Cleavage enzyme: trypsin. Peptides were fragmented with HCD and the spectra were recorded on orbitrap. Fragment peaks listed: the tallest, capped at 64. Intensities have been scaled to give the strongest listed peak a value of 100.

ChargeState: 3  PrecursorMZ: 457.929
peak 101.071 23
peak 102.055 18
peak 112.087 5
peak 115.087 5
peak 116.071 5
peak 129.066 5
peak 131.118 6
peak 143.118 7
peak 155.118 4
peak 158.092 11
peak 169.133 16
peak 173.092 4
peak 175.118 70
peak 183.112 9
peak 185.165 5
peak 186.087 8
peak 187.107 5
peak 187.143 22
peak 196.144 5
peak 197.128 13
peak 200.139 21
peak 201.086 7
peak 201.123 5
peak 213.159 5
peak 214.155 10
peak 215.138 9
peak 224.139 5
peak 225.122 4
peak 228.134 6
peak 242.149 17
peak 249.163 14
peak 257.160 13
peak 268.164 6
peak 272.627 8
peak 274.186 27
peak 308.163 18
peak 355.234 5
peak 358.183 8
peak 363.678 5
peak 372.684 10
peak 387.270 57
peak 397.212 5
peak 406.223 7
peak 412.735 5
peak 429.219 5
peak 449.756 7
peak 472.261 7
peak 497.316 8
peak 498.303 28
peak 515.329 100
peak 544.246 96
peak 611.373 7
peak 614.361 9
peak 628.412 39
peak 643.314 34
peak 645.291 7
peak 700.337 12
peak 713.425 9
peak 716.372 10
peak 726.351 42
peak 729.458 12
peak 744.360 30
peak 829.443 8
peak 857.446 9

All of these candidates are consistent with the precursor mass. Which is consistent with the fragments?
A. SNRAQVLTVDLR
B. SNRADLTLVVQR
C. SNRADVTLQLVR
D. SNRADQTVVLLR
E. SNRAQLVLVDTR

Candidate C. Tally of matched b and y ions: 3 for A, 5 for B, 14 for C, 5 for D and 3 for E.

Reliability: high
Peaks accounted for:
immonium Q	101.071
immonium R-NH3	112.087
y1-NH3	158.092
y1	175.118
int VT-H2O	183.112
int LV-CO	185.165
int TL-CO	187.143
int TL-H2O	197.128
int VT	201.123
int LV	213.159
int LQ-CO	214.155
int TL	215.138
int LQ	242.149
y2-NH3	257.160
b5²⁺	272.627
y2	274.186
int LQL	355.234
b3	358.183
b7-H2O²⁺	363.678
b7²⁺	372.684
y3	387.270
b4	429.219
y4-H2O	497.316
y4-NH3	498.303
y4	515.329
b5	544.246
y5	628.412
b6	643.314
b7-H2O	726.351
y6	729.458
b7	744.360
b8	857.446